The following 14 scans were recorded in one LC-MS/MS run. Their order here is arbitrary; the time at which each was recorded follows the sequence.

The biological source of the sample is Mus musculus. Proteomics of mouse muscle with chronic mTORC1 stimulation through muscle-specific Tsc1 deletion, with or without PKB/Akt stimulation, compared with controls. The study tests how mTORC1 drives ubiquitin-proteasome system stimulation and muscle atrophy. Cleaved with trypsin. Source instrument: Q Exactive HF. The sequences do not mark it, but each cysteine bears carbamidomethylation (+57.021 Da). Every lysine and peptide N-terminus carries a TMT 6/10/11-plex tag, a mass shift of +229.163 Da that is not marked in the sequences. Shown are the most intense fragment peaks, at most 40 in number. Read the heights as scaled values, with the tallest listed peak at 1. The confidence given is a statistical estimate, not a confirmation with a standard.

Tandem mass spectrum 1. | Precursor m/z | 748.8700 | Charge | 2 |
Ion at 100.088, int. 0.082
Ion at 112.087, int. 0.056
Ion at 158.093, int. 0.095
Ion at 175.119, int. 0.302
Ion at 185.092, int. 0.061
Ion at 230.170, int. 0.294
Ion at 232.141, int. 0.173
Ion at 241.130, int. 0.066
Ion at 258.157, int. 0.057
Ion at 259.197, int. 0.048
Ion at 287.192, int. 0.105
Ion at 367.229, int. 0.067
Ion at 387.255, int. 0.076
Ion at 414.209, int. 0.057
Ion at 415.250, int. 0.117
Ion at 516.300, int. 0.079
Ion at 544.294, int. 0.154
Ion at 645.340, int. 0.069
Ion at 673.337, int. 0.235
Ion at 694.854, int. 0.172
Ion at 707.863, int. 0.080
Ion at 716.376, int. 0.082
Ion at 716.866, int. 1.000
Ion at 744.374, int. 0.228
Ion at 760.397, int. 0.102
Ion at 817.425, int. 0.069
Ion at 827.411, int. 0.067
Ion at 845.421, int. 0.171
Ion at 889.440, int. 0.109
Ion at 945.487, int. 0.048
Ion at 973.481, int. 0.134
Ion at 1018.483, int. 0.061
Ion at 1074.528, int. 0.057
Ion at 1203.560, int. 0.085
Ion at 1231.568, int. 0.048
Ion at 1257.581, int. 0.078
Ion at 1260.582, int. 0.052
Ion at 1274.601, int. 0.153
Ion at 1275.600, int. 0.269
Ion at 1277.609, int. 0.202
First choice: GQEEATQTTM[Oxidation]R
Chance of being right: 99%
Not ruled out: nothing close
Peak labels: {"112.087": "imm(R-NH3)", "158.093": "y1-NH3", "175.119": "y1", "230.170": "whole tag", "258.157": "y2-CH4SO", "259.197": "a1", "287.192": "b1", "387.255": "a2", "415.250": "b2", "516.300": "a3", "544.294": "b3", "645.340": "a4", "673.337": "b4", "716.376": "a5", "716.866": "precursor-CH4SO++", "744.374": "b5", "760.397": "y7-CH4SO", "817.425": "a6", "827.411": "b6-H2O", "845.421": "b6", "889.440": "y8-CH4SO", "945.487": "a7", "973.481": "b7", "1018.483": "y9-CH4SO", "1074.528": "b8"}
RT (min): 16.1

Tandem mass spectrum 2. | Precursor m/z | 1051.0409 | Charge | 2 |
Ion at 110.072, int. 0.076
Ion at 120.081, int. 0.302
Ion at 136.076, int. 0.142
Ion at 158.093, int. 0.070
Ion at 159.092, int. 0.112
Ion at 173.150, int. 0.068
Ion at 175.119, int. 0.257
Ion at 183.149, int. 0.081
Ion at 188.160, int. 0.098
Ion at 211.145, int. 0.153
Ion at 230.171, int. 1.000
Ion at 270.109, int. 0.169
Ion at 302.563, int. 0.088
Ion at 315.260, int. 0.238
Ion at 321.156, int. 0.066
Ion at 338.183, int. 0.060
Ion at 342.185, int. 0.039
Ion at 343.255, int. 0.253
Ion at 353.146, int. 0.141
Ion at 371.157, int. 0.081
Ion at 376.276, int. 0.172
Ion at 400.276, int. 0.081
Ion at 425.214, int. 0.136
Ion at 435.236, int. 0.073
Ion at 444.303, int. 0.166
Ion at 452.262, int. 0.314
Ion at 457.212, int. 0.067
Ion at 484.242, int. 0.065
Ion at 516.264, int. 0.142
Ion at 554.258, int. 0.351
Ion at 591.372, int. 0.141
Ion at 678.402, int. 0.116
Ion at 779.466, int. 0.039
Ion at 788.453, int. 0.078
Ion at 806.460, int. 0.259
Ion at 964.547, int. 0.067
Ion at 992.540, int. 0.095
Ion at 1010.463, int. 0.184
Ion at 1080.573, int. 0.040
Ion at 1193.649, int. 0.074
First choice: ITFSQWVPLMDESYR
Chance of being right: 99%
Not ruled out: nothing close
Peak labels: {"120.081": "imm(F)", "136.076": "imm(Y)", "158.093": "y1-NH3", "159.092": "imm(W)", "175.119": "y1", "183.149": "internal PL-CO", "211.145": "internal PL", "230.171": "whole tag", "315.260": "a1", "321.156": "y2-NH3", "338.183": "y2", "342.185": "internal PLM", "343.255": "b1", "425.214": "y3", "444.303": "b2", "457.212": "y7++", "554.258": "y4", "591.372": "b3", "678.402": "b4", "788.453": "b5-H2O", "806.460": "b5", "964.547": "a6", "992.540": "b6", "1010.463": "y8"}
RT (min): 90.7

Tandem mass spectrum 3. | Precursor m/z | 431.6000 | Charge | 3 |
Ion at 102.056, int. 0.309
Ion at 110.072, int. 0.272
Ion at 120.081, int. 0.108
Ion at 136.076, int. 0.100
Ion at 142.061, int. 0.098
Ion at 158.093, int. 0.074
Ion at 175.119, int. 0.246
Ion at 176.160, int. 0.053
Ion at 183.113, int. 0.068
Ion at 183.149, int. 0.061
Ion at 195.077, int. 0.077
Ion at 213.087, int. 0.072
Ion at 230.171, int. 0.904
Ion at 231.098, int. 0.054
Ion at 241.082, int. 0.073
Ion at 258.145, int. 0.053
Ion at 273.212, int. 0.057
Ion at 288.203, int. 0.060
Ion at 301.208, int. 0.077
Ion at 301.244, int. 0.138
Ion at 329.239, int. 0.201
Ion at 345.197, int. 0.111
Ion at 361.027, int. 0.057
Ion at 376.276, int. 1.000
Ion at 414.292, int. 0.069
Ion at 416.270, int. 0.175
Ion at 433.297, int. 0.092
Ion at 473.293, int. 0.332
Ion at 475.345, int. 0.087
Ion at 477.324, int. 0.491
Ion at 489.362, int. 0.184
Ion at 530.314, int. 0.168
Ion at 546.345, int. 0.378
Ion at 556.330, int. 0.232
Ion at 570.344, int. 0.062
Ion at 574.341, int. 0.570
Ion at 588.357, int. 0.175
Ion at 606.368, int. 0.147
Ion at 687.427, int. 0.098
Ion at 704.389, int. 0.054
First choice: VSGTLETK
Chance of being right: 99%
Not ruled out: nothing close
Peak labels: {"102.056": "imm(E)", "213.087": "internal ET-H2O", "230.171": "whole tag", "231.098": "internal ET", "301.244": "a1", "329.239": "b1", "376.276": "y1", "416.270": "b2", "473.293": "b3", "477.324": "y2", "546.345": "a4", "556.330": "b4-H2O", "574.341": "b4", "588.357": "y3-H2O", "606.368": "y3", "687.427": "b5"}
RT (min): 34.2

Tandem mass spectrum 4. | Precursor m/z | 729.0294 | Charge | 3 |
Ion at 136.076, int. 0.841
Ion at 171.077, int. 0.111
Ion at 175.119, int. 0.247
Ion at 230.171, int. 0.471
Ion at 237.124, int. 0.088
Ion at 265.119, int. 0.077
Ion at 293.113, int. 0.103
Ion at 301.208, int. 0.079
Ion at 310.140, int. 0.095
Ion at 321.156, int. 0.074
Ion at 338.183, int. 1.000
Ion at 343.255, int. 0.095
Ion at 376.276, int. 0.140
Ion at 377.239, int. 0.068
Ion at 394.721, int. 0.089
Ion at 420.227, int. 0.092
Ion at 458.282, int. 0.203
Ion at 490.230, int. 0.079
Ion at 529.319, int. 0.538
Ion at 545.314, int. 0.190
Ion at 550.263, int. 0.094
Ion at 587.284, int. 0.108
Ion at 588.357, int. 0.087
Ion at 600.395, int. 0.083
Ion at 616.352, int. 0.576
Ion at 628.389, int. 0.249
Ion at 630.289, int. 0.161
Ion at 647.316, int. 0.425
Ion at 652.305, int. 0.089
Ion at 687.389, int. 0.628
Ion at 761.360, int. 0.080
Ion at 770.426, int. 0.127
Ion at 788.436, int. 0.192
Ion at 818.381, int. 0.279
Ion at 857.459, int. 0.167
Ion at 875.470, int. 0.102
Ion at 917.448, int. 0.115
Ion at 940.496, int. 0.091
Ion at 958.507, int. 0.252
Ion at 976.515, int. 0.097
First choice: IDSAATSTYEVGNPPDYR
Chance of being right: 99%
Not ruled out: nothing close
Peak labels: {"136.076": "imm(Y)", "175.119": "y1", "230.171": "whole tag", "237.124": "internal TY-CO", "265.119": "internal TY", "293.113": "internal YE", "310.140": "internal PPD", "321.156": "y2-NH3", "338.183": "y2", "343.255": "b1", "458.282": "b2", "545.314": "b3", "550.263": "y4", "588.357": "a4", "616.352": "b4", "630.289": "y5-NH3", "647.316": "y5", "687.389": "b5", "761.360": "y6", "770.426": "b6-H2O", "788.436": "b6", "818.381": "y7", "857.459": "b7-H2O", "875.470": "b7", "917.448": "y8", "958.507": "b8-H2O", "976.515": "b8"}
RT (min): 49.1

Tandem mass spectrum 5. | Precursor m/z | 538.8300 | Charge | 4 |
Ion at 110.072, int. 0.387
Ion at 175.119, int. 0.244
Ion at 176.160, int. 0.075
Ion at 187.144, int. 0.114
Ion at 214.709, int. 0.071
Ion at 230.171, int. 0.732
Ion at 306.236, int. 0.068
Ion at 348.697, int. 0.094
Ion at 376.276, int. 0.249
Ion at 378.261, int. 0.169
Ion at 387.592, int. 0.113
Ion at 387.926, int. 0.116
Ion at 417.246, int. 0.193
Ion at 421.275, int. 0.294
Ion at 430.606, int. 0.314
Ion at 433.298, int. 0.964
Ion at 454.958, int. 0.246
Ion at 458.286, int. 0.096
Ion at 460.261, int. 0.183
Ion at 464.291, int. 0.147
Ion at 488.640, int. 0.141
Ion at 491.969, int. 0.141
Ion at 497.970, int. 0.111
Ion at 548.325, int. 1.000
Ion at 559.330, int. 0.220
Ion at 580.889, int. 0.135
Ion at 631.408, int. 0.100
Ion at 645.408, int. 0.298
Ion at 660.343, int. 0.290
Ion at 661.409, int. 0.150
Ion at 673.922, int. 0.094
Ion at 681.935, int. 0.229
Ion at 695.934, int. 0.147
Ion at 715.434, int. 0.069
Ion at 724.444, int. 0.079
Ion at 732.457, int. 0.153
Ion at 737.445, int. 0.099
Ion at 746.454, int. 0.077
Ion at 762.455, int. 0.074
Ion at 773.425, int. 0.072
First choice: KKSEETTIDGK
Chance of being right: 90%
Not ruled out: nothing close
Peak labels: {"230.171": "whole tag", "376.276": "y1", "387.592": "b4+++", "387.926": "b4+++ 13C", "430.606": "b5+++", "433.298": "y2", "464.291": "b6+++", "497.970": "b7+++", "548.325": "y3", "580.889": "b4++", "645.408": "b5++", "661.409": "y4", "695.934": "b6++", "737.445": "b7-H2O++", "746.454": "b7++", "762.455": "y5"}
RT (min): 25.9

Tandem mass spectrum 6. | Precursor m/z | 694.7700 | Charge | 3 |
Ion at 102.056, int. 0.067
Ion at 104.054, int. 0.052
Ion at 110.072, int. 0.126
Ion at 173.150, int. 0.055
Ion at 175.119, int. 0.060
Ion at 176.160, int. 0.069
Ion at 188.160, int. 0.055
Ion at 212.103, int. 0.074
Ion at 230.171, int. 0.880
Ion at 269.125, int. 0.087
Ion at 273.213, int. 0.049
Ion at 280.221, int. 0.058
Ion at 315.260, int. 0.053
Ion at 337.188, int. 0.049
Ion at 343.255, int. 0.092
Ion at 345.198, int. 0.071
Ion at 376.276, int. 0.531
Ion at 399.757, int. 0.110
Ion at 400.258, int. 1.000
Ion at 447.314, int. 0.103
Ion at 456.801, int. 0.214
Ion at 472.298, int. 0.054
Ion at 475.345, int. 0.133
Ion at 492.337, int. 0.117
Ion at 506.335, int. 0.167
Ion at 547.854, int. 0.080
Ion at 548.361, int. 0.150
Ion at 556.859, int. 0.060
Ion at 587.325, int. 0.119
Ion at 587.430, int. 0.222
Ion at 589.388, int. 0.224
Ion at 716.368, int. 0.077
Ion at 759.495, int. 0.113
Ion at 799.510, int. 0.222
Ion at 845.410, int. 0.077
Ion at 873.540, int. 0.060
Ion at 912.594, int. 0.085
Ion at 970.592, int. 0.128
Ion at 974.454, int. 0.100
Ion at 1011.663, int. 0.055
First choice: KPDIVTPNGLNVK
Chance of being right: 99%
Not ruled out: nothing close
Peak labels: {"212.103": "internal PN", "230.171": "whole tag", "269.125": "internal PNG", "376.276": "y1", "400.258": "b3++", "456.801": "b4++", "475.345": "y2", "506.335": "b5++", "547.854": "b6-H2O++", "556.859": "b6++", "587.430": "b1", "589.388": "y3", "759.495": "y5", "799.510": "b3", "873.540": "y6", "912.594": "b4", "970.592": "y7", "1011.663": "b5"}
RT (min): 50.9

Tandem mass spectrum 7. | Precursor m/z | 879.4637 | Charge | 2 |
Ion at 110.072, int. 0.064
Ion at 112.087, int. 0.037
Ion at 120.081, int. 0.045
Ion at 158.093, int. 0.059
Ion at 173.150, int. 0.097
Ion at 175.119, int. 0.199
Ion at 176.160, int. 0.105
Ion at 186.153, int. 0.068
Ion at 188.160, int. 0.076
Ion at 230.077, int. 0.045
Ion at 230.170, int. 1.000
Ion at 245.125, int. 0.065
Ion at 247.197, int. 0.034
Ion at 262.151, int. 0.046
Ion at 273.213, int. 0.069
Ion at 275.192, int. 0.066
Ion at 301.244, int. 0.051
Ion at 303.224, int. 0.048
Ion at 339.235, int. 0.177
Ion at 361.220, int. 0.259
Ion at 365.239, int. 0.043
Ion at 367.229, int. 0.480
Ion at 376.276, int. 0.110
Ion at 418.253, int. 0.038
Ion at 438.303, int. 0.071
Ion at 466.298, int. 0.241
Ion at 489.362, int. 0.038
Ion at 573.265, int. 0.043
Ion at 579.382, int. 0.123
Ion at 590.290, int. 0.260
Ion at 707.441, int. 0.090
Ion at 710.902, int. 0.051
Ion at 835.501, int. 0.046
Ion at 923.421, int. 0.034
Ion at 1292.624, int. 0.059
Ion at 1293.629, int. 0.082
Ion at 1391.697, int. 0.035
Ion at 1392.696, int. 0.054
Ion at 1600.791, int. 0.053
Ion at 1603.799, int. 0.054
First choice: HVLQQFADNDVSR
Chance of being right: 99%
Not ruled out: nothing close
Peak labels: {"110.072": "imm(H)", "112.087": "imm(R-NH3)", "120.081": "imm(F)", "158.093": "y1-NH3", "175.119": "y1", "230.077": "internal DN", "230.170": "whole tag", "245.125": "y2-NH3", "262.151": "y2", "339.235": "a1", "361.220": "y3", "367.229": "b1", "438.303": "a2", "466.298": "b2", "573.265": "y5-NH3", "579.382": "b3", "590.290": "y5", "707.441": "b4", "835.501": "b5", "923.421": "y8", "1292.624": "y11", "1293.629": "y11 13C", "1391.697": "y12", "1392.696": "y12 13C"}
RT (min): 38.4

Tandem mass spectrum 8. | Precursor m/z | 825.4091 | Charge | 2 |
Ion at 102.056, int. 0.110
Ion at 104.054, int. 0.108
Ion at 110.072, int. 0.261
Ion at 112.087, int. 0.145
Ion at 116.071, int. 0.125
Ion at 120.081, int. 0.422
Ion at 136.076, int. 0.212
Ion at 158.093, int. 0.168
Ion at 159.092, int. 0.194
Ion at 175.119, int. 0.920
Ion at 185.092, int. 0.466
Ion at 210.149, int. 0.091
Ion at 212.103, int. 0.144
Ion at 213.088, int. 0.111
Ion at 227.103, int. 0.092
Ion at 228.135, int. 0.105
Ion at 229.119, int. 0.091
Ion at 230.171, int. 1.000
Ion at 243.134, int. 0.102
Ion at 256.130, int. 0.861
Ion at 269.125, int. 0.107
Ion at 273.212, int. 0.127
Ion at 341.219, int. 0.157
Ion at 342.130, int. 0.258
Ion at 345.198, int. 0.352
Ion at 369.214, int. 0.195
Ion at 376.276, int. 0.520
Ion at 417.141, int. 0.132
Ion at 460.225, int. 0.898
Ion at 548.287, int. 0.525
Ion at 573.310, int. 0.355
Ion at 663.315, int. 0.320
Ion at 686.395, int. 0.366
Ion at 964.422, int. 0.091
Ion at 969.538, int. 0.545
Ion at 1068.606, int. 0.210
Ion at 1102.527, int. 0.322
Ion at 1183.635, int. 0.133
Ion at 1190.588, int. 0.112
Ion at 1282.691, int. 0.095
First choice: DDILWDDMLER
Chance of being right: 99%
Not ruled out: nothing close
Peak labels: {"102.056": "imm(E)", "104.054": "imm(M)", "112.087": "imm(R-NH3)", "158.093": "y1-NH3", "159.092": "imm(W)", "175.119": "y1", "229.119": "internal DI", "230.171": "whole tag", "243.134": "internal LE", "345.198": "b1", "417.141": "internal WDD", "460.225": "b2", "548.287": "y4", "573.310": "b3", "663.315": "y5", "686.395": "b4", "964.422": "y7", "1102.527": "b7", "1190.588": "y9"}
RT (min): 78.2

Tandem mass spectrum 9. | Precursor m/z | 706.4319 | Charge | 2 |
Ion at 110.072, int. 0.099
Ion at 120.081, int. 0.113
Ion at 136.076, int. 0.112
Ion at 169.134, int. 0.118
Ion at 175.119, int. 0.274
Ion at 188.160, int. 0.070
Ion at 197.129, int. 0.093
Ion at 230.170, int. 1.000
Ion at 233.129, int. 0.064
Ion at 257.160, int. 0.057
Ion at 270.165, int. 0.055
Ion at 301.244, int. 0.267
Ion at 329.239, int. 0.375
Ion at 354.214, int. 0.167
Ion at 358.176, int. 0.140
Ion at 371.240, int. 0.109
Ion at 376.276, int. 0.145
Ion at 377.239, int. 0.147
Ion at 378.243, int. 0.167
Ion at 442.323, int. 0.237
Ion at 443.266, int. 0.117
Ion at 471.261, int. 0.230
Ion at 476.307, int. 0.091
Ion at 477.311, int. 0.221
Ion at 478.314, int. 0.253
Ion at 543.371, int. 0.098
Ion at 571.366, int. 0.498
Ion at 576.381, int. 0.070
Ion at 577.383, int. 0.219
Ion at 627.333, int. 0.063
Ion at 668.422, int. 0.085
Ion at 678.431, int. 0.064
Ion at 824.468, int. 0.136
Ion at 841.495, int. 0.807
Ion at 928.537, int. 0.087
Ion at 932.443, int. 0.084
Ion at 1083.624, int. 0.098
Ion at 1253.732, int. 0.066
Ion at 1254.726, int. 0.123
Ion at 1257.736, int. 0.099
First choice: VLEPPYLPVR
Chance of being right: 99%
Not ruled out: nothing close
Peak labels: {"136.076": "imm(Y)", "169.134": "internal PV-CO", "175.119": "y1", "197.129": "internal PV", "230.170": "whole tag", "257.160": "y2-NH3", "301.244": "a1", "329.239": "b1", "354.214": "y3-NH3", "358.176": "internal PPY", "371.240": "y3", "442.323": "b2", "471.261": "internal PPYL", "543.371": "a3", "571.366": "b3", "668.422": "b4", "824.468": "y7-NH3", "841.495": "y7", "928.537": "b6", "1083.624": "y9"}
RT (min): 71.4

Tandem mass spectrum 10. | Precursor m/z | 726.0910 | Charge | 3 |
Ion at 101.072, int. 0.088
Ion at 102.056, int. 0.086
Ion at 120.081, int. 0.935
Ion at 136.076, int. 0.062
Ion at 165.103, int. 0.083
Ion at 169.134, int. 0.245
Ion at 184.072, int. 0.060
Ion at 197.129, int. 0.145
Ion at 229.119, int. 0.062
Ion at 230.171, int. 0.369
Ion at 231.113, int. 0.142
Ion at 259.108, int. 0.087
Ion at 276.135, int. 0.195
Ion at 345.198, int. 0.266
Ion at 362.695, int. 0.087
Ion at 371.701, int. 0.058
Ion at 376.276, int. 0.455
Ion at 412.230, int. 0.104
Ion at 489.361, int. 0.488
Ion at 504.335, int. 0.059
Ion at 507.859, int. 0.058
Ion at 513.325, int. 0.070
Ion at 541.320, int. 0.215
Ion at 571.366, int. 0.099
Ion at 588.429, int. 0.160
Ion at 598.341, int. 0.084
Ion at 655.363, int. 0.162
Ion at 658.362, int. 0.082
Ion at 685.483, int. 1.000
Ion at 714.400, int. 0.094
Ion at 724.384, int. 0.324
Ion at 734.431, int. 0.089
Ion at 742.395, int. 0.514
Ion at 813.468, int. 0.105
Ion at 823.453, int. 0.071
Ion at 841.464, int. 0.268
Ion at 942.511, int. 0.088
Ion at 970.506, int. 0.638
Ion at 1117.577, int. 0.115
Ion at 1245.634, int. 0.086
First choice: DPVGGSVEFQFVPVLK
Chance of being right: 99%
Not ruled out: nothing close
Peak labels: {"101.072": "imm(Q)", "102.056": "imm(E)", "120.081": "imm(F)", "169.134": "internal PV-CO", "197.129": "internal PV", "229.119": "internal VE", "230.171": "whole tag", "276.135": "internal FQ", "345.198": "b1", "376.276": "y1", "489.361": "y2", "513.325": "a3", "541.320": "b3", "588.429": "y3", "598.341": "b4", "655.363": "b5", "685.483": "y4", "714.400": "a6", "724.384": "b6-H2O", "742.395": "b6", "813.468": "a7", "823.453": "b7-H2O", "841.464": "b7", "942.511": "a8", "970.506": "b8", "1117.577": "b9", "1245.634": "b10"}
RT (min): 86.9

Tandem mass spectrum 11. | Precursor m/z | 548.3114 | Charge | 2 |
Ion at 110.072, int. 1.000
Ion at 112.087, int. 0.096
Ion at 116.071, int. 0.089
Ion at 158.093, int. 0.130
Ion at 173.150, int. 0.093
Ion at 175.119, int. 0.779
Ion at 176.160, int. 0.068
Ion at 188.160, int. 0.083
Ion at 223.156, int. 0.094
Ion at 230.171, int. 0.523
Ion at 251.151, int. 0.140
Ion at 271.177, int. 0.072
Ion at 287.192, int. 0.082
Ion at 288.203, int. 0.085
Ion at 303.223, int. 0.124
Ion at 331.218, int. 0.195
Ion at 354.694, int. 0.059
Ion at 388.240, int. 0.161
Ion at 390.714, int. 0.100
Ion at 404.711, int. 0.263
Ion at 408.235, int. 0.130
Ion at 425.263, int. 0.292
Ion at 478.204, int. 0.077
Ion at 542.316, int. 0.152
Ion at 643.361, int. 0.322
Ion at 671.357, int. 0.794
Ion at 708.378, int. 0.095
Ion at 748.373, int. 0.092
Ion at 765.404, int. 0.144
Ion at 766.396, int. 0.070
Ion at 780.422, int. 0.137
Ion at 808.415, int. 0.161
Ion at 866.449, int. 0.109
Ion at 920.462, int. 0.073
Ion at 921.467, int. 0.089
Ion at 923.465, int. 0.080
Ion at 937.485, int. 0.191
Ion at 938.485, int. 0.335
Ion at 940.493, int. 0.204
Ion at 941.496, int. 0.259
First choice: TGPGEHLR
Chance of being right: 99%
Not ruled out: nothing close
Peak labels: {"110.072": "imm(H)", "112.087": "imm(R-NH3)", "158.093": "y1-NH3", "175.119": "y1", "223.156": "internal HL-CO", "230.171": "whole tag", "251.151": "internal HL", "271.177": "y2-NH3", "288.203": "y2", "303.223": "a1", "331.218": "b1", "354.694": "y6++", "388.240": "b2", "404.711": "b6++", "408.235": "y3-NH3", "425.263": "y3", "542.316": "b4", "643.361": "a5", "671.357": "b5", "708.378": "y6", "748.373": "y7-NH3", "765.404": "y7", "780.422": "a6", "808.415": "b6"}
RT (min): 17.4

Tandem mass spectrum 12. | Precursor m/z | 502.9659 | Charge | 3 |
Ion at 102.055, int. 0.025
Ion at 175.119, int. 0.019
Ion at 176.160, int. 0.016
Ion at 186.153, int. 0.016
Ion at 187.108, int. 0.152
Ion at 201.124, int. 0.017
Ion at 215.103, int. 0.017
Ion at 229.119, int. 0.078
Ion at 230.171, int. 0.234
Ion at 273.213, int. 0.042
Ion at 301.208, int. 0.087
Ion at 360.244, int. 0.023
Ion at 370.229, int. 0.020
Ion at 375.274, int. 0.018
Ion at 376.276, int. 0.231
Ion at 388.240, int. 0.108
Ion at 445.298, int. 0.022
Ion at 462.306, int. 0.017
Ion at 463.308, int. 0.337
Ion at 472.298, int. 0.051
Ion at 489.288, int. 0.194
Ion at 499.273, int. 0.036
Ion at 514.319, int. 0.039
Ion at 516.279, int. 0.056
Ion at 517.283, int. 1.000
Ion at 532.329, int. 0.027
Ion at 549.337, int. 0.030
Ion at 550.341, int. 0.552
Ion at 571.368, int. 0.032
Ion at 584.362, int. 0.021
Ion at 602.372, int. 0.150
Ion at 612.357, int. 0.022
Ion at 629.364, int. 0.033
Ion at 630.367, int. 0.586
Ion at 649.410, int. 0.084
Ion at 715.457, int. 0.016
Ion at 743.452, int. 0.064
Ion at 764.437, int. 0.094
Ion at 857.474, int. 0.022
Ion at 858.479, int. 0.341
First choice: ASEIIDVSSK
Chance of being right: 99%
Not ruled out: nothing close
Peak labels: {"102.055": "imm(E)", "187.108": "internal VS", "201.124": "internal ID-CO", "215.103": "internal DV", "229.119": "internal ID", "230.171": "whole tag", "273.213": "a1", "301.208": "b1", "360.244": "a2", "370.229": "b2-H2O", "376.276": "y1", "388.240": "b2", "445.298": "y2-H2O", "463.308": "y2", "489.288": "a3", "499.273": "b3-H2O", "517.283": "b3", "532.329": "y3-H2O", "550.341": "y3", "602.372": "a4", "612.357": "b4-H2O", "630.367": "b4", "649.410": "y4", "715.457": "a5", "743.452": "b5", "764.437": "y5", "858.479": "b6"}
RT (min): 53.7

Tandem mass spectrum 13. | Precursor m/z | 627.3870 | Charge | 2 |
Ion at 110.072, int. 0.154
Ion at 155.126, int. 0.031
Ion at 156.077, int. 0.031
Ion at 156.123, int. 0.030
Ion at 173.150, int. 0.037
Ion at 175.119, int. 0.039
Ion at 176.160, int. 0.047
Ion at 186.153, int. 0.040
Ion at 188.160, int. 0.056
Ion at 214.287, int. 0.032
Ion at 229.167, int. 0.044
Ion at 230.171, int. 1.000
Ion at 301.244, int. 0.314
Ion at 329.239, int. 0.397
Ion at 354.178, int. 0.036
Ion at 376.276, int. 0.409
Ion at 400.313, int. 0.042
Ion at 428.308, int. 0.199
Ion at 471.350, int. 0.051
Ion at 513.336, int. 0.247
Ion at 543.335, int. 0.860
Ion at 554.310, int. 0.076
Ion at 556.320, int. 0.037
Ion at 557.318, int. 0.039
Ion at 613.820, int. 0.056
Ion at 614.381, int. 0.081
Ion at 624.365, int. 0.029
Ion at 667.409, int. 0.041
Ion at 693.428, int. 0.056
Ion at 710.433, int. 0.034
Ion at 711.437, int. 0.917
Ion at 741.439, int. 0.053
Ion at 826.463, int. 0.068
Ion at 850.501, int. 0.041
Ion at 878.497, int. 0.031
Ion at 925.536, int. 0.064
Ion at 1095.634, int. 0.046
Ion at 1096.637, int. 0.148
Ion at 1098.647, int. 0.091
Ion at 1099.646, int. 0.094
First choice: VVDPTHK
Chance of being right: 99%
Not ruled out: nothing close
Peak labels: {"110.072": "imm(H)", "230.171": "whole tag", "301.244": "a1", "329.239": "b1", "376.276": "y1", "400.313": "a2", "428.308": "b2", "513.336": "y2", "543.335": "b3", "614.381": "y3", "693.428": "y4-H2O", "711.437": "y4", "741.439": "b5", "826.463": "y5", "850.501": "a6", "878.497": "b6", "925.536": "y6"}
RT (min): 27.7

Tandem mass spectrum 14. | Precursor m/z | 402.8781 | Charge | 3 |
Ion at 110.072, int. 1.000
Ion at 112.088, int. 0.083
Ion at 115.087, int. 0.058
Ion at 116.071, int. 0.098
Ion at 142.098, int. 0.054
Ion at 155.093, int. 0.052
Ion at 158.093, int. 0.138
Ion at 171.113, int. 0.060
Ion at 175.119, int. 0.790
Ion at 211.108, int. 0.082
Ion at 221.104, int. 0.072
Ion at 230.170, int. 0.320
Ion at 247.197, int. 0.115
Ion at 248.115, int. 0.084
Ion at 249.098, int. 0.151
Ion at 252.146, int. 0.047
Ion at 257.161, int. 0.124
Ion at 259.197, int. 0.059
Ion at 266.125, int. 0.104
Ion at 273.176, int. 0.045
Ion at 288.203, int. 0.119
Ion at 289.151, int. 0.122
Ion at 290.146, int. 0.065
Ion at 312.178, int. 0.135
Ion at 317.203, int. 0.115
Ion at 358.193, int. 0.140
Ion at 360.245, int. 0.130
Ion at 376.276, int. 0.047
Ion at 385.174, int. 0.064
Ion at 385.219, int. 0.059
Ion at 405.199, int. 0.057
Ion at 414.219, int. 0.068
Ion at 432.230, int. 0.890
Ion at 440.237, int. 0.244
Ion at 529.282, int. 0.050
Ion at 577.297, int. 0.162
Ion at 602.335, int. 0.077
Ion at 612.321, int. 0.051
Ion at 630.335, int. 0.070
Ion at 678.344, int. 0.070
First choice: SDPTHQHR
Chance of being right: 99%
Not ruled out: nothing close
Peak labels: {"110.072": "imm(H)", "112.088": "imm(R-NH3)", "158.093": "y1-NH3", "175.119": "y1", "230.170": "whole tag", "266.125": "internal HQ", "289.151": "y4++", "312.178": "y2", "317.203": "b1", "414.219": "b2-H2O", "432.230": "b2", "440.237": "y3", "529.282": "b3", "577.297": "y4", "602.335": "a4", "612.321": "b4-H2O", "630.335": "b4", "678.344": "y5"}
RT (min): 9.5